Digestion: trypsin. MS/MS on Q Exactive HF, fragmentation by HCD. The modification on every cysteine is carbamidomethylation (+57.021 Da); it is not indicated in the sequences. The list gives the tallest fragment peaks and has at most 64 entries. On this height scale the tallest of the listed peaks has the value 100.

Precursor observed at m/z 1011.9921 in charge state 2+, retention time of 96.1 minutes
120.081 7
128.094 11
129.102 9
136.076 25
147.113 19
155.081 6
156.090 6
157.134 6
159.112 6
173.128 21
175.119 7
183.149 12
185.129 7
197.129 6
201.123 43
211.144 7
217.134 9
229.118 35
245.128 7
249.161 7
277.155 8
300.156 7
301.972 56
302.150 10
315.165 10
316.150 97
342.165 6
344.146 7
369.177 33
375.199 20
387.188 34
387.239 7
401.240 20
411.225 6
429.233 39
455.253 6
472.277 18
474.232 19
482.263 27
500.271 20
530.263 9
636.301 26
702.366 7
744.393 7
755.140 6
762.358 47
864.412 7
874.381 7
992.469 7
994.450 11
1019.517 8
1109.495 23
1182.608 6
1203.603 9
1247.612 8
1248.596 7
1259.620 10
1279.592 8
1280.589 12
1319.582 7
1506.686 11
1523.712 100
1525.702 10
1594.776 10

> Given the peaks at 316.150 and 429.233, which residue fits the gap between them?
Delta = 113.083; match: leucine or isoleucine (L/I) (residue mass 113.084).

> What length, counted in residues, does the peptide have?
19 residues.

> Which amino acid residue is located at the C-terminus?
Lysine, symbol K.

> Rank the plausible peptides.
SIDLAPFGIDYENNVGNGK [almost certain]

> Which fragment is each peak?
y1 +K (147.113) | y4 +GNG (375.199) | y9 (994.450) | y10 +D (1109.495) | y12 +GI (1279.592) | y14 +PF (1523.712) | y14++ (762.358) | b2 +SI (201.123) | b3 +D (316.150) | b4 +L (429.233) | b5 +A (500.271) | b7 +PF (744.393) | y1-H2O (129.102) | y14-NH3 (1506.686) | b4-H2O (411.225) | b5-H2O (482.263) | a2 (173.128) | a4 (401.240) | a5 (472.277) | int LA-CO (157.134) | int LA (185.129) | int PF-CO (217.134) | int ID (229.118) | int PF (245.128) | int DLA (300.156) | int PFG (302.150) | int PFGID (530.263) | imm F (120.081) | imm Y (136.076) | y12 M+1 (1280.589)

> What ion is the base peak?
mz=1523.712; ion=y14; description=the last 14 residues (PFGIDYENNVGNGK), charge 1+

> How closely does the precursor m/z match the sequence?
The computed m/z is 1011.9920; the error is therefore +0.1 ppm.

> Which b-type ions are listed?
b2, b3, b4, b5 and b7.